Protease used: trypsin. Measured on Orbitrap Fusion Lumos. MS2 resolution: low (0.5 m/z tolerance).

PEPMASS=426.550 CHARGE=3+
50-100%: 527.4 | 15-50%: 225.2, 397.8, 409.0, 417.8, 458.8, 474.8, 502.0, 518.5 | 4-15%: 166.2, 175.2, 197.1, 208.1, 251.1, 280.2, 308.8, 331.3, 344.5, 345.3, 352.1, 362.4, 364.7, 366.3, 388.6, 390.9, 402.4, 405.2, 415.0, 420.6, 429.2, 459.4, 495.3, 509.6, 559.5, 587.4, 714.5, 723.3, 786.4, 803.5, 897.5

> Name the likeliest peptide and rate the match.
SHHLDEIDRR - high, 99%

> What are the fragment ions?
166.2: y2++; 175.2: y1; 197.1: a2; 225.2: b2; 280.2: y4++; 331.3: y2; 352.1: y8+++; 362.4: b3; 397.8: y9+++; 402.4: y6++; 429.2: y3-NH3; 458.8: y7++; 518.5: y8-H2O++; 527.4: y8++; 559.5: y4; 786.4: y6-NH3; 803.5: y6